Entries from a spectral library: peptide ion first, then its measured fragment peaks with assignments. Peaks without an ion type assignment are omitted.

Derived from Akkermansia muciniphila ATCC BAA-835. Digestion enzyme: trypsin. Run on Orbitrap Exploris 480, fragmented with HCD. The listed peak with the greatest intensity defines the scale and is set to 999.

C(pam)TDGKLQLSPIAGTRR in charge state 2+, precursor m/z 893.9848
112.087 19 imm. R-NH3
157.109 15 y1-H2O
175.119 153 y1
576.249 27 b5
606.368 13 y11++
670.415 16 y12++
671.323 28 b6-H2O
689.325 23 b6
689.929 18 y13-H2O++
698.923 999 y13++
753.447 34 y7-NH3
756.441 46 y14++
770.467 29 y7
806.945 23 y15++
817.403 36 b7
840.464 45 y8-NH3
857.507 38 y8
884.981 332 p-H2O++
885.473 608 p-NH3++
930.477 18 b8
953.567 18 y9-NH3
970.593 29 y9
1017.512 13 b9
1081.625 32 y10-NH3
1098.658 21 y10
1194.704 22 y11-NH3
1211.739 24 y11
1612.845 41 b15
Confidence: 85%

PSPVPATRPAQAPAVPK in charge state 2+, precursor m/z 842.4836
129.102 86 y1-H2O
147.113 66 y1
157.096 38 a2
167.081 38 b2-H2O
169.097 29 int. PA
169.133 99 int. PV-CO
185.092 88 b2
197.128 80 int. PV
226.155 120 y2-H2O
244.165 999 y2
264.134 105 b3-H2O
268.165 33 int. VPA
282.145 49 b3
284.161 22 int. SPV
343.234 59 y3
353.219 117 a4
381.213 266 b4
511.324 89 y5
582.363 20 y6
587.322 51 b12++
635.849 30 b13++
652.378 149 y13++
671.367 226 b14++
711.893 22 b15-H2O++
720.901 348 b15++
750.438 361 y15++
769.430 31 b16++
793.954 111 y16++
806.453 33 b8
878.510 30 y9
1102.598 43 b11
1145.641 33 a12
1173.637 132 b12
1286.715 24 y13-NH3
1303.747 466 y13
1341.728 77 b14
1402.805 19 y14
1412.803 200 a15
1440.797 724 b15
1499.865 30 y15
Confidence: 99%

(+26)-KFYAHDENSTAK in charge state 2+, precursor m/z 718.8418
110.072 107 imm. H
127.123 326 a1
129.102 999 y1-H2O
147.113 181 y1
155.118 339 b1
218.151 174 y2
302.186 131 b2
516.231 103 b8++
536.289 103 b4
559.751 119 b9++
601.269 156 b10-H2O++
649.316 153 y6
673.354 111 b5
709.848 317 p-H2O++
710.333 849 p-NH3++
764.342 230 y7
788.378 140 b6
901.403 366 y8
972.439 330 y9
1135.501 549 y10
1282.574 234 y11
Confidence: 85%